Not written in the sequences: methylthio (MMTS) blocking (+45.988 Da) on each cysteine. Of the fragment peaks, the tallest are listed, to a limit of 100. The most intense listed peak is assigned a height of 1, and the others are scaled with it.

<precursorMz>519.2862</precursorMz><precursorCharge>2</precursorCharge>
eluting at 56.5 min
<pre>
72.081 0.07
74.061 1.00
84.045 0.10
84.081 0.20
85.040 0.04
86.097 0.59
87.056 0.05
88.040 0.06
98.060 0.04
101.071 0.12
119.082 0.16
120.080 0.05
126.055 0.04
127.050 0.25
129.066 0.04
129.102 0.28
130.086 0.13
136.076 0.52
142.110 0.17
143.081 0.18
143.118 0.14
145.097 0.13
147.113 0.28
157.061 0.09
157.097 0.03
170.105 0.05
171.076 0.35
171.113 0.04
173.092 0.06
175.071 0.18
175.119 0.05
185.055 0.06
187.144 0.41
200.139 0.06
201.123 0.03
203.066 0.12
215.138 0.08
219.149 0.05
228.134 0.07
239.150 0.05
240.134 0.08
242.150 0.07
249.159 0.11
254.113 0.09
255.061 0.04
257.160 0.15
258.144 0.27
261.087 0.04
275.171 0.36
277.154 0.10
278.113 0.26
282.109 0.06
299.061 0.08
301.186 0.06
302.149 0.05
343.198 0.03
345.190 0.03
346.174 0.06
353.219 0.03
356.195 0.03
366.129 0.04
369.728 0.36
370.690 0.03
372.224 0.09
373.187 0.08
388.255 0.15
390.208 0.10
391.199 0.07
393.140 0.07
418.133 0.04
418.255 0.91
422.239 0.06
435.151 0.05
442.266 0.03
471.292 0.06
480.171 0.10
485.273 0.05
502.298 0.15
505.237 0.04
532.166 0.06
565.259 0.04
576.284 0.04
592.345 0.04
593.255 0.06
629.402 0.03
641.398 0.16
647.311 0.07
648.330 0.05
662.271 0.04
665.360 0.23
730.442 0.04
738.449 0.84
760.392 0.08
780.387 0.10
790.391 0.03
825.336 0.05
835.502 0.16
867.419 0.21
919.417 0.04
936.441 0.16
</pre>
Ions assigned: 418.255 -> y9^2; 738.449 -> y8; 86.097 -> Imm-L/I; 369.728 -> y8^2; 147.113 -> y1; 129.102 -> y1-18; 84.081 -> Imm-K-17; 175.071 -> a2; 641.398 -> y7; 835.502 -> y9; 130.086 -> y1-17; 203.066 -> b2; 372.224 -> y4; 228.134 -> internal VAG; 72.081 -> Imm-V; 301.186 -> y3; 282.109 -> b3-18; 471.292 -> y5; 185.055 -> b2-18; 88.040 -> a1; 648.330 -> b7-18
Sequences that fit:
1. DSPPGIVAGPK	99%
Modified residues: none | Elemental formula: C46H76N12O15 | Precursor error: +2.4 ppm | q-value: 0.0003 | Protein: Ubiquitin-conjugating enzyme E2 7 (UBC7, Q02159) | Protein's organism: Saccharomyces cerevisiae | Residues whose order the peaks leave open: D1-S2, G5-I6, G9-P10

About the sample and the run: Source organism: Saccharomyces cerevisiae. Proteins were proteolysed with trypsin. What were the spectra measured on? Q Exactive.